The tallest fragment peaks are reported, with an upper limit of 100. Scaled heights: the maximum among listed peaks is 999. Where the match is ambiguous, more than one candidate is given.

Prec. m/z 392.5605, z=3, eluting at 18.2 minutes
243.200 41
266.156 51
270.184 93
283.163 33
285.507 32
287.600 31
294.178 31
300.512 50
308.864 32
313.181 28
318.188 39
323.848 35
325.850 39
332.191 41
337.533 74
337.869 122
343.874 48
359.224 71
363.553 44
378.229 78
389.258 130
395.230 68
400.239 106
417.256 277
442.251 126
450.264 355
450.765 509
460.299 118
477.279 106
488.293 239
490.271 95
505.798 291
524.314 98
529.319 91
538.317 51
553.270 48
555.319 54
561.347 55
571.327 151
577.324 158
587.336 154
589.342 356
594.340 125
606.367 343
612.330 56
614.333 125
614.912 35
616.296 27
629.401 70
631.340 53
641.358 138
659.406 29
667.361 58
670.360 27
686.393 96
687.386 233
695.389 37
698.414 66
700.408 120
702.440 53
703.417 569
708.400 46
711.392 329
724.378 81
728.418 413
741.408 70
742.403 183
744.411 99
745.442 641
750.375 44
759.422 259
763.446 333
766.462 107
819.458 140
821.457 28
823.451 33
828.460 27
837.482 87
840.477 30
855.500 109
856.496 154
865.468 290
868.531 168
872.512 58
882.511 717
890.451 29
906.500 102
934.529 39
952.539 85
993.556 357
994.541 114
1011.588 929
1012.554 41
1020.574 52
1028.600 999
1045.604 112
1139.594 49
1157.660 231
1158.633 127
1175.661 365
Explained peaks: 294.178 is y2, 587.336 is y4, 759.422 is y6, 906.500 is y7, 417.256 is b3, 488.293 is b4, 589.342 is b5, 745.442 is b6, 882.511 is b7, 505.798 is b8++, 741.408 is y6-H2O, 742.403 is y6-NH3, 571.327 is b5-H2O, 728.418 is b6-NH3, 865.468 is b7-NH3, 993.556 is b8-NH3, 389.258 is a3, 460.299 is a4, 561.347 is a5, 1175.661 is precursor, 332.191 is int. LFA
Potential peptides:
1) RLFATRHKF (0.99)
Elemental formula: C55H86N18O11; Intensity explained: 35%; Protein match: Tyrosine-protein phosphatase non-receptor type 14 (PTPN14, Q15678); Stretches of unproven order: R1-L2

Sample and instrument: The sample derives from Homo sapiens. Pleural effusion cells lysed; HLA class I complexes immunoprecipitated with W6/32 on Protein A resin, eluted with 10% acetic acid, filtered through a 5 kDa cutoff; Evosep One Whisper 20 SPD, timsTOF Pro 2 DDA with iRT peptides. Conditions of this sample: material: pleural effusion cells; clinical group: epithelioid malignant pleural mesothelioma; extract: HLA class I peptides (W6/32 immunoprecipitation). Prep note: protease digestion skipped. The spectra were recorded on Bruker Daltonics timsTOF series.